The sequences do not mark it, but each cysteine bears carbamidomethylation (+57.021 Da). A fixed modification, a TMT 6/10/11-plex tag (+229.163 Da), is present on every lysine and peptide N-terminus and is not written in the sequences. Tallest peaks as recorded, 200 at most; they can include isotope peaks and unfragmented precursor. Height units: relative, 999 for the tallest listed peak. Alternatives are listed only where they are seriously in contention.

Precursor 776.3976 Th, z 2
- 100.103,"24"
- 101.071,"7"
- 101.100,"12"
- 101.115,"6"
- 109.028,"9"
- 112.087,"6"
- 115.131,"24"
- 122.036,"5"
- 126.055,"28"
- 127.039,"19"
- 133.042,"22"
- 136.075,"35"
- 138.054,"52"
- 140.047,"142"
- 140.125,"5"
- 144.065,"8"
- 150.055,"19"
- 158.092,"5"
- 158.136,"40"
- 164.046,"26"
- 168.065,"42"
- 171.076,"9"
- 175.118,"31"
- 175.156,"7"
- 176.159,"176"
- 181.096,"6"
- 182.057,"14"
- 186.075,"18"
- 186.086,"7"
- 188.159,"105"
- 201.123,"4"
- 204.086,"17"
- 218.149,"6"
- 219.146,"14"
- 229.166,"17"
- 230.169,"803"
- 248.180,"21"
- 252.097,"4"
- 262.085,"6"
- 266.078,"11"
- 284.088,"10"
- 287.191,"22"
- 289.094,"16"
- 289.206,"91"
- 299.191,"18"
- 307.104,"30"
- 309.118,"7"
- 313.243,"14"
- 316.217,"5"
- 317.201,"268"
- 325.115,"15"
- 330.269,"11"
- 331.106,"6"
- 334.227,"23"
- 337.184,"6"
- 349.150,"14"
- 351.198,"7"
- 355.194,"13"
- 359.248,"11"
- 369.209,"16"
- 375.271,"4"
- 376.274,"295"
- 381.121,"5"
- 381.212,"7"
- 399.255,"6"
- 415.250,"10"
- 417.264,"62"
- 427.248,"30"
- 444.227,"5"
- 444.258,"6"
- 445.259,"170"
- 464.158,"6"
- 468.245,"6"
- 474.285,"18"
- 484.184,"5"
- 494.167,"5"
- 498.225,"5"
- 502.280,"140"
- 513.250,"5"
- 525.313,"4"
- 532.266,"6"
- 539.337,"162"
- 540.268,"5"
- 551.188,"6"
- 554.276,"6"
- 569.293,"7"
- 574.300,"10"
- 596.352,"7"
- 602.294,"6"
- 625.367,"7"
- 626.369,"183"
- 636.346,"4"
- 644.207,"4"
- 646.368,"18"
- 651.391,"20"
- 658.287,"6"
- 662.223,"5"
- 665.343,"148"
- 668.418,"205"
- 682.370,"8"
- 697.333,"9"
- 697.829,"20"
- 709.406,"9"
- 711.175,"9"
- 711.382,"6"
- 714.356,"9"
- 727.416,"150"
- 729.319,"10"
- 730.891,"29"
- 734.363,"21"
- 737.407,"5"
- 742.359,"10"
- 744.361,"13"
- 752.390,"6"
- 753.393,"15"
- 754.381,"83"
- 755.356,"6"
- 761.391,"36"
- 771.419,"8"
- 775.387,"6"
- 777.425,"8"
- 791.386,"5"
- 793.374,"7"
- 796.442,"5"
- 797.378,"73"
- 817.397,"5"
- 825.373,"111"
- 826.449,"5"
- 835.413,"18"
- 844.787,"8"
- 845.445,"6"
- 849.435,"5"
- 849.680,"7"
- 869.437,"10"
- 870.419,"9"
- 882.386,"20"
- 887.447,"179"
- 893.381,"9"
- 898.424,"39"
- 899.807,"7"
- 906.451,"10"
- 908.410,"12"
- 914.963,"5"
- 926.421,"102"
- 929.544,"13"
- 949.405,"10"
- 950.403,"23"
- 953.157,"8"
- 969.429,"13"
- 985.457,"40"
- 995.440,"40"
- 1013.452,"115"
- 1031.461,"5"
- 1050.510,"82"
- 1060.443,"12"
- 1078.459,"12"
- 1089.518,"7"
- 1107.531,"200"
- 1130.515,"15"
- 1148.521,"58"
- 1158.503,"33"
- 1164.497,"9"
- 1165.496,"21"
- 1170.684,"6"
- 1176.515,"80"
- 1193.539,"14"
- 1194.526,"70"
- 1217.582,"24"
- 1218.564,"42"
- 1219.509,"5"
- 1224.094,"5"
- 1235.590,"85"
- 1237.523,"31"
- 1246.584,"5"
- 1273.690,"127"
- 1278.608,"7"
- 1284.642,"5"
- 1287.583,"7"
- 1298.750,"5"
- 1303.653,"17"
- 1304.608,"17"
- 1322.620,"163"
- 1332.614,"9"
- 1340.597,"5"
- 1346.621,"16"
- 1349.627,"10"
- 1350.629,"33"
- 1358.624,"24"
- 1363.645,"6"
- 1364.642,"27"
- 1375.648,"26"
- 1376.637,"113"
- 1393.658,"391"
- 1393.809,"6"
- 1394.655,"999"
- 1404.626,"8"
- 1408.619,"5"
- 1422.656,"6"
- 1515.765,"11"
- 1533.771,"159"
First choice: SQGYCTSYK (prob. 0.99)
Mods: only the fixed ones | Elemental formula: C62[13C]8H108N14[15N]2O21S | Precursor error: +0.1 ppm | Share of listed intensity explained: 47% | Bonds covered: 8 of 8 | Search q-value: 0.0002 | Organism: Nematostella vectensis
Annotated peaks: y1 = 376.274; y2 = 539.337; y3 = 626.369; y4 = 727.416; y5 = 887.447; y5 2+ = 444.227; y6 = 1050.510; y7 = 1107.531; y8 = 1235.590; b1 = 317.201; b2 = 445.259; b3 = 502.280; b4 = 665.343; b5 = 825.373; b6 = 926.421; b7 = 1013.452; b8 = 1176.515; y1-NH3 = 359.248; y4-H2O = 709.406; y5-H2O = 869.437; y5-NH3 = 870.419; y7-H2O = 1089.518; y8-H2O = 1217.582; y8-NH3 = 1218.564; b2-H2O = 427.248; b6-H2O = 908.410; b7-H2O = 995.440; b8-H2O = 1158.503; a1 = 289.206; a2 = 417.264; a3 = 474.285; a5 = 797.378; a6 = 898.424; a7 = 985.457; a8 = 1148.521; internal QGY = 349.150; internal GYC = 381.121; immonium Q = 101.071; immonium C(cam) = 133.042; immonium Y = 136.075; whole tag = 230.169

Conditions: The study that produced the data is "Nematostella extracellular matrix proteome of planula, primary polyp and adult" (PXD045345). Organism of origin: Nematostella vectensis. Sample details: material: decellularized mesoglea (extracellular matrix). Proteins were proteolysed with trypsin. Which instrument? Q Exactive.